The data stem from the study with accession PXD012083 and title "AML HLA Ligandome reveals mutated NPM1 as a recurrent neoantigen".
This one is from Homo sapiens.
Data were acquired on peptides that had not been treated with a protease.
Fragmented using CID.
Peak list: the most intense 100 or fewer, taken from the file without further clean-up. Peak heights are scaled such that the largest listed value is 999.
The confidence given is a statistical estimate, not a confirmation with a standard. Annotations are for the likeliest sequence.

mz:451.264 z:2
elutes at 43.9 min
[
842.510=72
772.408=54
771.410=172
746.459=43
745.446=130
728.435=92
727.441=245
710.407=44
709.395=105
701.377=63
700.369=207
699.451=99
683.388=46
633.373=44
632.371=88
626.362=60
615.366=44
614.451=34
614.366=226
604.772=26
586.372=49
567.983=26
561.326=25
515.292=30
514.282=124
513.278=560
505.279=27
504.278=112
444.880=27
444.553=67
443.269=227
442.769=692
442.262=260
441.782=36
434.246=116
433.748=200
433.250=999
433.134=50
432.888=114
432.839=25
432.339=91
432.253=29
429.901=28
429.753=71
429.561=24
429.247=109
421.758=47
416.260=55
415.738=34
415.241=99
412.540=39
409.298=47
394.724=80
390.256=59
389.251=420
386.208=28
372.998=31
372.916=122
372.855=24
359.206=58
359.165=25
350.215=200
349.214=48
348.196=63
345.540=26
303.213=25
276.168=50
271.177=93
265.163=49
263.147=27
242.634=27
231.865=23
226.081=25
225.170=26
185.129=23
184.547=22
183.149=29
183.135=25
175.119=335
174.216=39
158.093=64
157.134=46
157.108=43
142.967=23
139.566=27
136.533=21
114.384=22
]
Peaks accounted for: [(175.12, "y1"), (276.17, "y2"), (389.25, "y3"), (504.28, "y4"), (359.21, "y6^2+"), (394.72, "y7^2+"), (185.13, "b2"), (513.28, "b5"), (626.36, "b6"), (157.11, "y1-H2O"), (158.09, "y1-NH3"), (700.37, "y6-NH3"), (771.41, "y7-NH3"), (386.21, "y7-NH3^2+"), (709.40, "b7-H2O"), (157.13, "a2"), (442.26, "p-H2O^2+"), (390.26, "y3 M+1"), (505.28, "y4 M+1"), (514.28, "b5 M+1"), (701.38, "y6-NH3 M+1"), (772.41, "y7-NH3 M+1")]
Hits: {"IAGRDITR": 0.99}
Chemical formula: C37H68N14O12
Calculated monoisotopic mass: 900.5141 Da
Explained intensity: 34%
Backbone bonds with an ion: 6 of 7
Protein match: Actin-related protein 2 (ACTR2, P61160)
Residues: 184-191
Taxon: Homo sapiens